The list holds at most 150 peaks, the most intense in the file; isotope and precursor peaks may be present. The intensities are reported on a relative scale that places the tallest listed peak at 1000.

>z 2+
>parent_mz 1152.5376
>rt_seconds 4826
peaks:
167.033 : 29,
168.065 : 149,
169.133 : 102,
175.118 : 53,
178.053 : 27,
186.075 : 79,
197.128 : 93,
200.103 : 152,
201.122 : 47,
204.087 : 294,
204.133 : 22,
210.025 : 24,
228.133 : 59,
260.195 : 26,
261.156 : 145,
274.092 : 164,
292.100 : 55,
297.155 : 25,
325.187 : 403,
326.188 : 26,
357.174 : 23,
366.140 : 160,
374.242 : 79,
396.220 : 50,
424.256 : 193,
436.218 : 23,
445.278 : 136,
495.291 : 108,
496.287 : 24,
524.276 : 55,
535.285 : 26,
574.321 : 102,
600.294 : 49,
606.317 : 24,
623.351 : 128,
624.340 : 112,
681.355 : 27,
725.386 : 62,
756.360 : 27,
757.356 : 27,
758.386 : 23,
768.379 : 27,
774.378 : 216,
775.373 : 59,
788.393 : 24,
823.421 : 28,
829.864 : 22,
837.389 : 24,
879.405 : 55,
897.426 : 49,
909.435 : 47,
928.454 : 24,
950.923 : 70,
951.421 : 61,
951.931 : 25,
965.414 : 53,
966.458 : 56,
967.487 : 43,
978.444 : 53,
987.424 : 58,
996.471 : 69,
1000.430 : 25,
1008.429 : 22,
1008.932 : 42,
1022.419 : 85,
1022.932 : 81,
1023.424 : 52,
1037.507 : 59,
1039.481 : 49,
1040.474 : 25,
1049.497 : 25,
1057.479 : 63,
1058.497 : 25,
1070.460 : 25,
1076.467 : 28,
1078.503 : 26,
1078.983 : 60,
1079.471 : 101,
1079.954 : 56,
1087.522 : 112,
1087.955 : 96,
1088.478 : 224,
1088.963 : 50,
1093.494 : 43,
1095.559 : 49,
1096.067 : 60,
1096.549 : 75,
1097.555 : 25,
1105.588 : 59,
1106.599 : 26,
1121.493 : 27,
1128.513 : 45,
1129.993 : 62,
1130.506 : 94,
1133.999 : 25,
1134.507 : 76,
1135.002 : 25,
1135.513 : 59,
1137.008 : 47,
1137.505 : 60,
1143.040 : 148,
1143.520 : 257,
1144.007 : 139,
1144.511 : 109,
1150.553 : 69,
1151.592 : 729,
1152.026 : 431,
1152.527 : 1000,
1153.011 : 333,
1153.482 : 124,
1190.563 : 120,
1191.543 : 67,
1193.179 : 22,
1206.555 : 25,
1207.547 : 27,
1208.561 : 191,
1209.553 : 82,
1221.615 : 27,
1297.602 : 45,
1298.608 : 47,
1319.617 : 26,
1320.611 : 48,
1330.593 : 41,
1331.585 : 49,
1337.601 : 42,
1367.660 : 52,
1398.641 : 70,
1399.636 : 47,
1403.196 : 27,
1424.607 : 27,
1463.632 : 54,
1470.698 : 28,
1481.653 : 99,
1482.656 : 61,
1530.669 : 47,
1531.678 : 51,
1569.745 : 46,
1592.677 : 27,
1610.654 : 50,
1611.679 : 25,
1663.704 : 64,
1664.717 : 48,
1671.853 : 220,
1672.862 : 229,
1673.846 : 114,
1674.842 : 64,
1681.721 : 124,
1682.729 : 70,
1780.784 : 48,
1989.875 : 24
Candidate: AQPVQVAEGSEPDGFW(diox)EALGGK
Chance of being right: 85%
Close rivals: none
Molecular formula: C101H150N26O36
Calculated monoisotopic mass: 2303.0706 Da
Bonds covered: 15 of 21
From protein: Gelsolin (GSN, P06396)
Protein positions: 627-648
Taxon: Homo sapiens
Observed mass: 2303.061 Da
What each peak is: b2+ (200.103), y2+ (204.133), int. LGG (228.133), y3+ (261.156), b3+ (297.155), int. QPV (325.187), int. QPV iso1 (326.188), int. VAEG (357.174), y4+ (374.242), b4+ (396.220), int. PVQV (424.256), y5+ (445.278), int. PVQVA (495.291), a5+ (496.287), b5+ (524.276), y6+ (574.321), b6-NH3+ (606.317), b6+ (623.351), y7-H2O+ (774.378), b8+ (823.421), b10+ (967.487), y9+ (996.471), b11-H2O+ (1078.503), y10-H2O+ (1093.494), parent-H2O++ (1143.520), parent-NH3++ (1144.007), parent-NH3++ iso1 (1144.511), y11-H2O+ (1190.563), y11-NH3+ (1191.543), y11+ (1208.561), y12+ (1337.601), y13+ (1424.607), y14-H2O+ (1463.632), y14+ (1481.653), y14+ iso1 (1482.656), y15-H2O+ (1592.677), y16-H2O+ (1663.704), y16-H2O+ iso1 (1664.717), y16+ (1681.721), y16+ iso1 (1682.729), y17+ (1780.784)

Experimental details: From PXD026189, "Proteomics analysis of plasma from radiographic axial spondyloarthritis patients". Organism(s): Homo sapiens. Sample conditions: material: depleted plasma; treatment: adalimumab; clinical group: axial spondyloarthritis, non-responder. Peptides were generated by digestion with trypsin. Run on Q Exactive HF.